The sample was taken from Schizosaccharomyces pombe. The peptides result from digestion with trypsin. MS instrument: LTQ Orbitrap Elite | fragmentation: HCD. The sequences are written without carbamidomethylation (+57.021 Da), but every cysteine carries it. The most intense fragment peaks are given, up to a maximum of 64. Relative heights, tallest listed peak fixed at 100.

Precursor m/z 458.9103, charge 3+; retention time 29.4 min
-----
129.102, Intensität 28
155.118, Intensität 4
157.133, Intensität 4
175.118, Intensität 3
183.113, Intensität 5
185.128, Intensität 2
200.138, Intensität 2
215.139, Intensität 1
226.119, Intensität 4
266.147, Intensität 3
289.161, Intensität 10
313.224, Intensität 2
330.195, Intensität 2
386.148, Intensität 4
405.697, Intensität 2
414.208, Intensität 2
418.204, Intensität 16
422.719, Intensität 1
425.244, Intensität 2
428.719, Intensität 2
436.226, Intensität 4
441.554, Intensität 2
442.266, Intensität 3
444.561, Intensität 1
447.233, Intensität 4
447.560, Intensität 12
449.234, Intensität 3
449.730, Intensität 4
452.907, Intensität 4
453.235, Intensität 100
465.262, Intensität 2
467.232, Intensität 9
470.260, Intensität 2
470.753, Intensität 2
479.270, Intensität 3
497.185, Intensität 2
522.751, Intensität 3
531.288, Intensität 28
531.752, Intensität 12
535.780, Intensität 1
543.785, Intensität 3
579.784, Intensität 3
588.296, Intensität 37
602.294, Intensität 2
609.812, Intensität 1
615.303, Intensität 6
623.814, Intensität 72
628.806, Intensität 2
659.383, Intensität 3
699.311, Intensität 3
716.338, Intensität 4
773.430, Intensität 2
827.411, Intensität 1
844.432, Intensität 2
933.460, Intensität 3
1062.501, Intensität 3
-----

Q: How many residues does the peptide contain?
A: 11 residues long.

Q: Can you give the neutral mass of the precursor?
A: The calculation (m/z − 1.00728) × 3 returns 1373.709 Da.

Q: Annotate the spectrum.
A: internal AL-CO at 157.133 | y1 at 175.118 | b2-NH3 at 183.113 | internal AL at 185.128 | b2 at 200.138 | y4++ at 266.147 | y2 at 289.161 | b3 at 313.224 | y5++ at 330.195 | b7-NH3++ at 414.208 | y3 at 418.204 | b7++ at 422.719 | b4-NH3 at 425.244 | b4 at 442.266 | precursor-H2O+++ at 452.907 | precursor-NH3+++ at 453.235 | y7++ at 467.232 | b8-H2O++ at 470.260 | b8-NH3++ at 470.753 | y8-H2O++ at 522.751 | y4 at 531.288 | y8++ at 531.752 | b9++ at 543.785 | y9-NH3++ at 579.784 | y9++ at 588.296 | b5 at 602.294 | y10-NH3++ at 615.303 | y10++ at 623.814 | y5 at 659.383 | b6-NH3 at 699.311 | b6 at 716.338 | y6 at 773.430 | b7-NH3 at 827.411 | b7 at 844.432 | y7 at 933.460 | y8 at 1062.501

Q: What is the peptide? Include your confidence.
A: KALECNKLENR (near certain)